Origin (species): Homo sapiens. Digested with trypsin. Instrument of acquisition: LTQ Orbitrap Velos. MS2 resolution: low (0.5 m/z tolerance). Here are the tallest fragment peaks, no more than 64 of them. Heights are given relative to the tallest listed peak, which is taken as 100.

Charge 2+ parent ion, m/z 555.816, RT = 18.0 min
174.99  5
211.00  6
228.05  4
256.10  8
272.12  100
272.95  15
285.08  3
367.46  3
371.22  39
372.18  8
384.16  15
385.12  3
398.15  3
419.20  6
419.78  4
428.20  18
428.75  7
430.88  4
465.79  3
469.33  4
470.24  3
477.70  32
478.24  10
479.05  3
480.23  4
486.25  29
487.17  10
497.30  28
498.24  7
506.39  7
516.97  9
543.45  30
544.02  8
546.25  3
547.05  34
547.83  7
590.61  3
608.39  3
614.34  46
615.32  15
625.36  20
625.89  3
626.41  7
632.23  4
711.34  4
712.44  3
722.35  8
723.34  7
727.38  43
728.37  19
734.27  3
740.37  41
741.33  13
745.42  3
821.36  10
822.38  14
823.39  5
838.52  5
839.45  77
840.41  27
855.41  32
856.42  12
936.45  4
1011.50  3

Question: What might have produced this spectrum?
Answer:
  VGVQLQDVPR	high

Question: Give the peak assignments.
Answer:
mz,ion
174.99,y(1)
272.12,y(2)
371.22,y(3)
486.25,y(4)
614.34,y(5)
727.38,y(6)
855.41,y(7)
428.20,y(7)++
477.70,y(8)++
1011.50,y(9)
506.39,y(9)++
256.10,b(3)
384.16,b(4)
497.30,b(5)
625.36,b(6)
740.37,b(7)
839.45,b(8)
936.45,b(9)
480.23,b(5)-NH3
608.39,b(6)-NH3
722.35,b(7)-H2O
821.36,b(8)-H2O
822.38,b(8)-NH3
547.05,precursor-H2O++
372.18,y(3) iso1
385.12,b(4) iso1
487.17,y(4) iso1
498.24,b(5) iso1
615.32,y(5) iso1
728.37,y(6) iso1
741.33,b(7) iso1
823.39,b(8)-NH3 iso1
840.41,b(8) iso1
856.42,y(7) iso1

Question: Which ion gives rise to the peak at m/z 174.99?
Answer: m/z 174.99: y(1), the last residue (R), charge 1+.